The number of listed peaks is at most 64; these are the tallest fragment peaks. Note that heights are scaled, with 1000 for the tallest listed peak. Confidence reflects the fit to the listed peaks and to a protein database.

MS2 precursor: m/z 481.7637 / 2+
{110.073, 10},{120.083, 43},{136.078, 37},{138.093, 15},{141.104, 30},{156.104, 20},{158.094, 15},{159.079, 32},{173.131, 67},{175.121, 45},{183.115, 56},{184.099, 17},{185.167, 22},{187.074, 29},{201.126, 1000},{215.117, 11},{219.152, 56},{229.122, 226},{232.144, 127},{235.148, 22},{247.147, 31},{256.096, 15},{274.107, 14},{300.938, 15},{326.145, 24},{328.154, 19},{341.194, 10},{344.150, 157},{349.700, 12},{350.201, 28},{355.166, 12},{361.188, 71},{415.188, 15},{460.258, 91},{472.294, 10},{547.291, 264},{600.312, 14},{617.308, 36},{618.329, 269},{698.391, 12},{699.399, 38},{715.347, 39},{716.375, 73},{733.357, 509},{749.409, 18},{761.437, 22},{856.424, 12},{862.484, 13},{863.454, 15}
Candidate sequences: {"VFVNNVDR": "90%"}
PTMs: none; Chemical formula: C42H67N13O13; Theoretical neutral mass: 961.4981 Da; Error: +15.3 ppm; Intensity explained: 11%; Cleavages seen: 5 of 7; Observed mass: 961.513 Da
Annotated peaks: y_1 +R = 175.121, y_5 = 617.308, y_6 +V = 716.375, y_7 +F = 863.454, b_2 +VF = 247.147, b_4 +VN = 460.258, y_1-NH3 = 158.094, a_2 = 219.152, immonium F = 120.083
Probable co-eluting peptide: DLDASVEGR [z=2] - b_2 = 229.122, y_2 = 232.144, b_3 = 344.150, y_3 = 361.188, b_4 = 415.188, y_5 = 547.291, y_6 = 618.329, y_7 = 733.357

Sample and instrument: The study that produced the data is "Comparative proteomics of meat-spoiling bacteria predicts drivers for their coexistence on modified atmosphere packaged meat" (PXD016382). The sample: material: bacterial cells; medium: meat simulation medium; time: exponential growth phase. The enzyme used for digestion was trypsin. Instrument used: Q Exactive HF-X. Fragmentation used: HCD.